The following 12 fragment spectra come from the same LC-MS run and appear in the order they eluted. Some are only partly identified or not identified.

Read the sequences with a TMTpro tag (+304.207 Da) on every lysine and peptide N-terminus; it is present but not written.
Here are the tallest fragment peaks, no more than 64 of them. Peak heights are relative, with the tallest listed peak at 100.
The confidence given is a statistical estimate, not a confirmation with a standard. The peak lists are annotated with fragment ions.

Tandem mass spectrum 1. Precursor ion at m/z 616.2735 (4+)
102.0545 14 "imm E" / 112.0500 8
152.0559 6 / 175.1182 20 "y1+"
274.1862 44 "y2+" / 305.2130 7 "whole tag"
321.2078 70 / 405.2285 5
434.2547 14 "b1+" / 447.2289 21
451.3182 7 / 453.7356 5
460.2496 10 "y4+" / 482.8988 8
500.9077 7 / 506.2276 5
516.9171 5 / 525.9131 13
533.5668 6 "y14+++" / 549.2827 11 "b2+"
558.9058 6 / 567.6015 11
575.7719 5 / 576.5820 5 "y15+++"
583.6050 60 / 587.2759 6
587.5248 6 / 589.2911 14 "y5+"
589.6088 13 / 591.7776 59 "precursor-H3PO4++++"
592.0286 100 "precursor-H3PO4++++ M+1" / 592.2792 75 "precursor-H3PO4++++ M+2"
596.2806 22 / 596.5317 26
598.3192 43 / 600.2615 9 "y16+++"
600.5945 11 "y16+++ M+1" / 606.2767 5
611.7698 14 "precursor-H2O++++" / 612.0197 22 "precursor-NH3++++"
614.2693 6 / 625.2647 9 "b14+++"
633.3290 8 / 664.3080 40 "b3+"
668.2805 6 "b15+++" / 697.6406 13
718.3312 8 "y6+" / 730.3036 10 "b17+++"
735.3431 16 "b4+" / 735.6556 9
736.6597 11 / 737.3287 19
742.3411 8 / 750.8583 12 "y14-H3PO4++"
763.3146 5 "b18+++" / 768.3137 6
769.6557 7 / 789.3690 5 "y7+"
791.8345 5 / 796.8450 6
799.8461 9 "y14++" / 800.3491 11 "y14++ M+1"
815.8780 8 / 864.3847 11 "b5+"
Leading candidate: EDDAES[+79.9663]GGRRSEAEEGEVR [0.50]; EDDAESGGRRS[+79.9663]EAEEGEVR [0.45]
The peaks do not settle the modification site.

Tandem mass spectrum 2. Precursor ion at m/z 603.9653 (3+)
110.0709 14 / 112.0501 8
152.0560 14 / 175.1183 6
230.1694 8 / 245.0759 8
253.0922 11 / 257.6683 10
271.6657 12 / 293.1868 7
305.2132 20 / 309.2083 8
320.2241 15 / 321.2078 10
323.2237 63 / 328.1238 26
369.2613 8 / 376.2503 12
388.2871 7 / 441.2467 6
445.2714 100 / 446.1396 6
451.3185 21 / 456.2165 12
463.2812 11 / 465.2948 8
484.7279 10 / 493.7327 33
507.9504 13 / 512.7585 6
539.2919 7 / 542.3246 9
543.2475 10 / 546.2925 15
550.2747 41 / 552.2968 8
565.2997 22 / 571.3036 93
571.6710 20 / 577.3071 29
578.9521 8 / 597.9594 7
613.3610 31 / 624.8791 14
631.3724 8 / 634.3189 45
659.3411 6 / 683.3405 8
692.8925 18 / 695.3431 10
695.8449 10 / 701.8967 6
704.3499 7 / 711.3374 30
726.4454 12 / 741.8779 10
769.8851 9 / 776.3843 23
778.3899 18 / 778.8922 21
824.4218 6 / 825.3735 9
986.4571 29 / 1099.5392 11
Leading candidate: not identified

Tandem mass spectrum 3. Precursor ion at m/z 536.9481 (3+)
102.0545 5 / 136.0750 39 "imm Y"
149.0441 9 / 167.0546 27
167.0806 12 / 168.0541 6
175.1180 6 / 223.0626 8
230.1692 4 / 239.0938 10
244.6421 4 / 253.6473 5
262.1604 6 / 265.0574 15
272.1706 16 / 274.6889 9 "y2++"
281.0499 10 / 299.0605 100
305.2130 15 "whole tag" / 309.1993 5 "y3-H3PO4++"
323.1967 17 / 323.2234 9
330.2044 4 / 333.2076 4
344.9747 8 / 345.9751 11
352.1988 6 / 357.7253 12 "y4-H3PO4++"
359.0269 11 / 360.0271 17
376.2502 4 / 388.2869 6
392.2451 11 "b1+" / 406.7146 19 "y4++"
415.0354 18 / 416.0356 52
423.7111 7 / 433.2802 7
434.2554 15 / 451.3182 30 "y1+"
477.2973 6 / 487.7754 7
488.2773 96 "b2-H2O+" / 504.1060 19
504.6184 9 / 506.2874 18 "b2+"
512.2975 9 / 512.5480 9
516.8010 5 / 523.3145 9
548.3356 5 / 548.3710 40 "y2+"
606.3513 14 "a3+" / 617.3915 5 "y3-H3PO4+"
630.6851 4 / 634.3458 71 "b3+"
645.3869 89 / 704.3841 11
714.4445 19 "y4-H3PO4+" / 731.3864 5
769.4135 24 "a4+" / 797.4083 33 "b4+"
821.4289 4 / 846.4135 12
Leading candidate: SNQYPS[+79.9663]PK [0.90]

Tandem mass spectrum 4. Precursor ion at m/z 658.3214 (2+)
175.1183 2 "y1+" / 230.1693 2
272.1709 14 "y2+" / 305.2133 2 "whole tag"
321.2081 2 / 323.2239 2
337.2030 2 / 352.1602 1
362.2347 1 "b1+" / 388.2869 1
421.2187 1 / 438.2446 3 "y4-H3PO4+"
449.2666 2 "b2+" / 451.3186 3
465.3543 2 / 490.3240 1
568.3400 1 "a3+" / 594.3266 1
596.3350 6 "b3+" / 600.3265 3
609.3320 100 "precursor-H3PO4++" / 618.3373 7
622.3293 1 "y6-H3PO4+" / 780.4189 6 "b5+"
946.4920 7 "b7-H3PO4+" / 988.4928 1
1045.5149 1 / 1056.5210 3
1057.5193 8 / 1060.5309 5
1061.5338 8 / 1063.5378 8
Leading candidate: GSFPSPS[+79.9663]PR [0.98]

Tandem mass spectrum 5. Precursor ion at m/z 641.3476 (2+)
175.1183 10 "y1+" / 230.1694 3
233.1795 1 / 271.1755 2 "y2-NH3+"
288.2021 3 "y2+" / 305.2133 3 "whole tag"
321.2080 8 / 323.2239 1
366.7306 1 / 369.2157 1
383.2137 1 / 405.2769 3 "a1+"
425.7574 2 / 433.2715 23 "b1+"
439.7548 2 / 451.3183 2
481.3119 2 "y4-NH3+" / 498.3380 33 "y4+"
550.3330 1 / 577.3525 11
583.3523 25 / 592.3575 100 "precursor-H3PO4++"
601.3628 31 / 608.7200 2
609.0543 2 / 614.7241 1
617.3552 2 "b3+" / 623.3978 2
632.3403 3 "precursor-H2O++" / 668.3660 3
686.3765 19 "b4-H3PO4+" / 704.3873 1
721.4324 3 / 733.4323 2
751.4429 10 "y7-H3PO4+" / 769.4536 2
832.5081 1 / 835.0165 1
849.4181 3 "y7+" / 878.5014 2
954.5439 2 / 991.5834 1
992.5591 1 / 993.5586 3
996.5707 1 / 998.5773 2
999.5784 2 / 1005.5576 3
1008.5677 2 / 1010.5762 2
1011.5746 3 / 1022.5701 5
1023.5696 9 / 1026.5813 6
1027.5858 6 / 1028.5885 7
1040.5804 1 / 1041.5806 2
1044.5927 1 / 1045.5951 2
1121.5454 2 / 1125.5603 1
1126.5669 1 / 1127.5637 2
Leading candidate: QPSS[+79.9663]PLLR [0.98]

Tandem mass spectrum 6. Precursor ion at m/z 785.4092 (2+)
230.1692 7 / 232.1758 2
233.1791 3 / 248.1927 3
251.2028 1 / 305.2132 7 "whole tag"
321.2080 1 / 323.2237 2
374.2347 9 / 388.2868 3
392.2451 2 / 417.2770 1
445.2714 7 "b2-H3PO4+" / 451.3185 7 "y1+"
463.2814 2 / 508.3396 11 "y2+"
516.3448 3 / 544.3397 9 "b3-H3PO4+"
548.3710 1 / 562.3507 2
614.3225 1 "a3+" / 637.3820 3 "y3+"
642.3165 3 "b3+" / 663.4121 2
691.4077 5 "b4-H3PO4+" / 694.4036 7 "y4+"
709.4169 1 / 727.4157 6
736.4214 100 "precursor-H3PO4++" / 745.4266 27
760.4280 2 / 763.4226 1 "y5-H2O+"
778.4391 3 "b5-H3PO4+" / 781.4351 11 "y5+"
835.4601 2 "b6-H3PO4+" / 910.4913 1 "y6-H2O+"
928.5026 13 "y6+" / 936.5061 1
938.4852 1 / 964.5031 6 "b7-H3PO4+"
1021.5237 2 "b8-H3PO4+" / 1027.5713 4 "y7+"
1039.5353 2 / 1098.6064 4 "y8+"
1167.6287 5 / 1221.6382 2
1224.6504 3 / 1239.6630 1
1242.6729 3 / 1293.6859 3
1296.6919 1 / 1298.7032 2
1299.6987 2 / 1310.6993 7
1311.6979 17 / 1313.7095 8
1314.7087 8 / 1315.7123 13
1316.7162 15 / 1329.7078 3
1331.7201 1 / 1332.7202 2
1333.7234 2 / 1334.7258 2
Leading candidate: S[+79.9663]AVFSGEGK [0.99]

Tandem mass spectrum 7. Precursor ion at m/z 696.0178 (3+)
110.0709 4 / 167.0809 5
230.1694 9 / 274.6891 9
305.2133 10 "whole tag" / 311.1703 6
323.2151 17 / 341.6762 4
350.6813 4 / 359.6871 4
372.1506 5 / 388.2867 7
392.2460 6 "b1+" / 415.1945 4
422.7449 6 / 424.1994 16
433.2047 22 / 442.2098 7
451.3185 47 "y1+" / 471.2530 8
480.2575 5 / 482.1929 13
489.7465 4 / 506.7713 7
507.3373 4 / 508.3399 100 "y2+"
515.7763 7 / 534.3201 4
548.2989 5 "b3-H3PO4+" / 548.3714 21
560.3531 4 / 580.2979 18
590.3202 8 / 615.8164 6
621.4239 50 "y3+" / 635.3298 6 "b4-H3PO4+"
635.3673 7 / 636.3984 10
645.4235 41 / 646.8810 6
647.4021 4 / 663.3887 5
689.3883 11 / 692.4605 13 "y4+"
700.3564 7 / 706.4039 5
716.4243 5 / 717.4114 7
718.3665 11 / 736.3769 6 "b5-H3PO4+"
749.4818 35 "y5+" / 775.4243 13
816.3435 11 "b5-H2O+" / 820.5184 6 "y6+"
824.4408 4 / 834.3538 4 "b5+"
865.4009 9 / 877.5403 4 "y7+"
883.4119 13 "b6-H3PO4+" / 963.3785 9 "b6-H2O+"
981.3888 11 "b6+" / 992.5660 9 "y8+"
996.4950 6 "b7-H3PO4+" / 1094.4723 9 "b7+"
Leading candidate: SSS[+79.9663]STM[+15.9949]LDGAGALGK [0.45]; SS[+79.9663]SSTM[+15.9949]LDGAGALGK [0.40]; SSSS[+79.9663]TM[+15.9949]LDGAGALGK [0.10]
The peaks do not settle the modification site.

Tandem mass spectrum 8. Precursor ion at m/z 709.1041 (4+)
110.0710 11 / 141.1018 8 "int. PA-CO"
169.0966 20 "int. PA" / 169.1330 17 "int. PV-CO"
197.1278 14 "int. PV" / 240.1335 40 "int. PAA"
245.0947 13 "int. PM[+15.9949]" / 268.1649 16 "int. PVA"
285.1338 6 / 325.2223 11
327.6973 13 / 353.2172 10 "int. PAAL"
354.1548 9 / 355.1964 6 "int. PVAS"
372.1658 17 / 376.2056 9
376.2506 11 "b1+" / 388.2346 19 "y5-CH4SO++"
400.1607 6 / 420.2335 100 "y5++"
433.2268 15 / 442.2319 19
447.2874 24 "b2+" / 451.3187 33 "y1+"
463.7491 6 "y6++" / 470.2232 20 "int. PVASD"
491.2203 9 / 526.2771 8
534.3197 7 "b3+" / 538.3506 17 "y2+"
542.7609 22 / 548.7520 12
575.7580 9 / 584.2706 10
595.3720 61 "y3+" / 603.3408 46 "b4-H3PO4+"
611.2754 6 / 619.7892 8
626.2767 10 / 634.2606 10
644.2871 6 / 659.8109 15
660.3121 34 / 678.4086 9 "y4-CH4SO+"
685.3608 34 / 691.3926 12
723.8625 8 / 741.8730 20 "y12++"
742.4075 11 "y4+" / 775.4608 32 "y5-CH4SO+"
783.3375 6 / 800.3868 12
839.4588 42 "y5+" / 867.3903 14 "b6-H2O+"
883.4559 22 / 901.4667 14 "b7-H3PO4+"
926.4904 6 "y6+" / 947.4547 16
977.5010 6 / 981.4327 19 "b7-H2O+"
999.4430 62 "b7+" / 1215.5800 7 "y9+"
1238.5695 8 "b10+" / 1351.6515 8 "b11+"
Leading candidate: AASS[+79.9663]PSNPAALPVASDSSPM[+15.9949]GSK [0.98]

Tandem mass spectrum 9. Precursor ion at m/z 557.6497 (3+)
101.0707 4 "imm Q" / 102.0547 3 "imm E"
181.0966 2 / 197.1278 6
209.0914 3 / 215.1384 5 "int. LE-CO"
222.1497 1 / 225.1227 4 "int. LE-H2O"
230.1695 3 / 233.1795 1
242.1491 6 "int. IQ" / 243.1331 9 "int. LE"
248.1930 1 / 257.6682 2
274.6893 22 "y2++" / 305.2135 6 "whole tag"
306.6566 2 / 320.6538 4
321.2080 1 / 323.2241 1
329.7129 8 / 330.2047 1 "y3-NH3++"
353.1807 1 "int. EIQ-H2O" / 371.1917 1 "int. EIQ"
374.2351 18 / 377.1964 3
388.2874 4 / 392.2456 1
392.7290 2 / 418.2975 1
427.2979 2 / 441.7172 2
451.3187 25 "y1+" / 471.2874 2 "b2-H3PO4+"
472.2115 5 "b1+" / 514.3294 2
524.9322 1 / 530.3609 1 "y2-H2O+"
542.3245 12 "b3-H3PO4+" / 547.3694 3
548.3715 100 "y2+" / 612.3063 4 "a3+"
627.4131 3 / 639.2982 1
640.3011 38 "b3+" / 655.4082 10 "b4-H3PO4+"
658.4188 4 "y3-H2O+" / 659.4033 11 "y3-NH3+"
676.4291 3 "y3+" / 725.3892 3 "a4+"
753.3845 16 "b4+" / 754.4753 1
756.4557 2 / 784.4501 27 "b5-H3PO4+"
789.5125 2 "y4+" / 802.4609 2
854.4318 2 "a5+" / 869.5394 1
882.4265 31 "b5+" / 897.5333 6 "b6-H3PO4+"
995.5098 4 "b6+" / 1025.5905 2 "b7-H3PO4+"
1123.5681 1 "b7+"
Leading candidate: S[+79.9663]PALEIQPK [0.99]

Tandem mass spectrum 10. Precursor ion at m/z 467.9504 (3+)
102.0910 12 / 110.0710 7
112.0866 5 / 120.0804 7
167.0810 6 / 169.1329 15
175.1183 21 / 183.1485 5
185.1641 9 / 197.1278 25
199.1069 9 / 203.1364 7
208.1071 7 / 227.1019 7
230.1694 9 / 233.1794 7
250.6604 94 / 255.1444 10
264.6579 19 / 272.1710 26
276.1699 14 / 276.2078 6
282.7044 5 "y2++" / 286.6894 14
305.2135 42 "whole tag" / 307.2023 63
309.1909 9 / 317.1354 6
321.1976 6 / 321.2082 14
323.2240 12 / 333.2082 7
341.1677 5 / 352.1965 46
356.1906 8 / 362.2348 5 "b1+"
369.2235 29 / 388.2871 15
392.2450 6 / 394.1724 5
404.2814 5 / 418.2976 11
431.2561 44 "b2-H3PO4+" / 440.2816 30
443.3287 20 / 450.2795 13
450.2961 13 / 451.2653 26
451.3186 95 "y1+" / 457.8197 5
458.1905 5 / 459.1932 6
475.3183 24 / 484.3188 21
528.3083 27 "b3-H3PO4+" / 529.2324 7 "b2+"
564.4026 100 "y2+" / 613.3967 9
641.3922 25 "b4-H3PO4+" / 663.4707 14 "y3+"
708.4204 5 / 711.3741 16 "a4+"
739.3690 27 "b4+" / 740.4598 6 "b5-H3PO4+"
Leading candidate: GS[+79.9663]PLVLK [0.99]

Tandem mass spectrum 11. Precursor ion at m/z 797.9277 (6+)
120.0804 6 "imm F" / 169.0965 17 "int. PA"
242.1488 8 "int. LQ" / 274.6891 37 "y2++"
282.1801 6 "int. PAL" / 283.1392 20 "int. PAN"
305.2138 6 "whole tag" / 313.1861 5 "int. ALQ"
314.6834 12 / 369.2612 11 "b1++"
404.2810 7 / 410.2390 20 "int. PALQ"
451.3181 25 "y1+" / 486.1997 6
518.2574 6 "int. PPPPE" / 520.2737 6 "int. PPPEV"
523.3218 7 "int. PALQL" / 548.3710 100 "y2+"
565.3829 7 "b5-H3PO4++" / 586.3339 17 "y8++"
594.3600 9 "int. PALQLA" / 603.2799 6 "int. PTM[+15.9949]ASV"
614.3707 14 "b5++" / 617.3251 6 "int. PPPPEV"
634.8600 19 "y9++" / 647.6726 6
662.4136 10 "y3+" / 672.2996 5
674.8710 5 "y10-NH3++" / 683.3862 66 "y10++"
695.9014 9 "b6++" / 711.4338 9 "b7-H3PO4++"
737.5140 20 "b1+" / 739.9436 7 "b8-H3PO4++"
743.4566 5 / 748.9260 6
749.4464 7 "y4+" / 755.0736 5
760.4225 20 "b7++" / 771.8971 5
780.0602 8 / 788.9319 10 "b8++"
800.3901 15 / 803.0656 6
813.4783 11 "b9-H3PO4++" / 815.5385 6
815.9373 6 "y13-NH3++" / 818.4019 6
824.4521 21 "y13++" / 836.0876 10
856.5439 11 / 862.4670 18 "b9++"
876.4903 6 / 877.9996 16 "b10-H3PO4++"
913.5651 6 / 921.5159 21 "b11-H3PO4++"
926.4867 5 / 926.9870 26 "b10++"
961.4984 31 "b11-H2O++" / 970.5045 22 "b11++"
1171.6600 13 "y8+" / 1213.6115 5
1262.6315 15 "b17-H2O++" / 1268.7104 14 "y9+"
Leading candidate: KPS[+79.9663]LLYEGFESPTM[+15.9949]ASVPALQLAPANPPPPEVSNPK [0.85]

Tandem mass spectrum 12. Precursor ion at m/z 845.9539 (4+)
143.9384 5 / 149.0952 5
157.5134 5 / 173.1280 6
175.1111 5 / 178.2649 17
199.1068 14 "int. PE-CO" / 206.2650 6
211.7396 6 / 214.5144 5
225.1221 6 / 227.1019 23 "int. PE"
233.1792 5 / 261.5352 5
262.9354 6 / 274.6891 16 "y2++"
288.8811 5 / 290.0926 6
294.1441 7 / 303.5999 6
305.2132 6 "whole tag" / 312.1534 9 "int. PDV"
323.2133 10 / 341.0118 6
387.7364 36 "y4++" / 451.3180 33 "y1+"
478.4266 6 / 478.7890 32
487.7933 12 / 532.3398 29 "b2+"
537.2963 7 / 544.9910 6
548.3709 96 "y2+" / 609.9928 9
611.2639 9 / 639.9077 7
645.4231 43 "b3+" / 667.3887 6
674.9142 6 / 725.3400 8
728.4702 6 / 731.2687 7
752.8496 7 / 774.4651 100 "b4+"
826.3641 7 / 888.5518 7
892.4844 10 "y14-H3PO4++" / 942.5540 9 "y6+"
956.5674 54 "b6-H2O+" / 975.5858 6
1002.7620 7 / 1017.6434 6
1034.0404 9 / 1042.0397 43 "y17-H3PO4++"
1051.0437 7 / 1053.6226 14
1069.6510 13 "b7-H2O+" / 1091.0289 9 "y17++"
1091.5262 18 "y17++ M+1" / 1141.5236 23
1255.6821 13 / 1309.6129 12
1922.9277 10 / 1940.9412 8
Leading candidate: NLIELSLLPSDTGRPDVFS[+79.9663]PAPEPK [0.70]; NLIELSLLPSDT[+79.9663]GRPDVFSPAPEPK [0.10]; NLIELS[+79.9663]LLPSDTGRPDVFSPAPEPK [0.05]
The peaks do not settle the modification site.

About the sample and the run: Protease used: trypsin. Ions fragmented via HCD.